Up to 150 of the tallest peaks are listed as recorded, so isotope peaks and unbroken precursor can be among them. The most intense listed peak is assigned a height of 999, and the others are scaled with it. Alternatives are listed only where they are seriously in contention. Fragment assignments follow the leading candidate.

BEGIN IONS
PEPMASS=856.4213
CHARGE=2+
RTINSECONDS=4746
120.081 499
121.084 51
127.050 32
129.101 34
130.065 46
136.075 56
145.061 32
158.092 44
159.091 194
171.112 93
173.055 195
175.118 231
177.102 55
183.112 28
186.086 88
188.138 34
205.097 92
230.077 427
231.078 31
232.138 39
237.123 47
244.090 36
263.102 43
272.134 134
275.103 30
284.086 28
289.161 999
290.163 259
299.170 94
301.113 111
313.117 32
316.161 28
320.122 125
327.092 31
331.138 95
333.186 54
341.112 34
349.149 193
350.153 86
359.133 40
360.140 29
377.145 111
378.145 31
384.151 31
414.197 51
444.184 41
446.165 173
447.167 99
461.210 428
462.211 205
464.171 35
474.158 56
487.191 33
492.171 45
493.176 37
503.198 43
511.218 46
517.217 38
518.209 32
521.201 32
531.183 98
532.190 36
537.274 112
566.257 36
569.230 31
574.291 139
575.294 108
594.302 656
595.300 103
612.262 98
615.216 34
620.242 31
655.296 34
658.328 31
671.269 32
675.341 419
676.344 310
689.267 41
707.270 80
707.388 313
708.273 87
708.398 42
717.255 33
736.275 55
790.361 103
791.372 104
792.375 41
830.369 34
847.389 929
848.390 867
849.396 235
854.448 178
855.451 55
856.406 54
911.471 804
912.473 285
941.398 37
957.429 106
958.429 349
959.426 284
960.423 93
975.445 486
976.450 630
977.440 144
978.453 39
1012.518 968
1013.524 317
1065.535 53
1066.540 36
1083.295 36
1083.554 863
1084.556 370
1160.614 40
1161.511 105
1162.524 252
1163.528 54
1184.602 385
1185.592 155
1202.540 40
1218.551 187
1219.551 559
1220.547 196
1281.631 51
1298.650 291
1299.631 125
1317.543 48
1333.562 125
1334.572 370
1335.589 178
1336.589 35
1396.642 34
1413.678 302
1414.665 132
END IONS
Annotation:
175.118  y1 +R
232.138  y2 +G
333.186  y3 +T
537.274  y5 +GF
594.302  y6 +G
707.388  y7 +I
854.448  y8 +F
911.471  y9 +G
1012.518  y10 +T
1083.554  y11 +A
1184.602  y12 +T
1298.650  y13 +N
1413.678  y14 +D
171.112  b2 +LG
299.170  b3 +Q
414.197  b4 +D
158.092  y1-NH3
316.161  y3-NH3
1065.535  y11-H2O
1281.631  y13-NH3
1396.642  y14-NH3
791.372  y16-NH3++
511.218  b5-NH3
612.262  b6-NH3
301.113  int(GQD)
120.081  imm F
121.084  imm F isotope
595.300  y6 isotope
708.398  y7 isotope
855.451  y8 isotope
912.473  y9 isotope
1013.524  y10 isotope
1066.540  y11-H2O isotope
1084.556  y11 isotope
Best hit: LGQDNTATGFIGGFTGR
Match probability: 0.99
Lower-ranked matches: -
Mods: none | Molecular formula: C74H114N22O25

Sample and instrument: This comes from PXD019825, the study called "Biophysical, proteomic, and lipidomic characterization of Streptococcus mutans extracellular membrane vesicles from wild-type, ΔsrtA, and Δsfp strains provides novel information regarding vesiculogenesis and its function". The sample analysed here came from Streptococcus mutans serotype C. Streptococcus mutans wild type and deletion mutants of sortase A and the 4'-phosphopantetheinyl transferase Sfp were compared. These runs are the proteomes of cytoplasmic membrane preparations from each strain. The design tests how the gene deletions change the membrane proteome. Recorded for this sample: material: cytoplasmic membrane; medium: Terleckyj defined medium; genotype: srtA deletion. Proteolysis was carried out with trypsin. Note that the instrument was Q Exactive HF.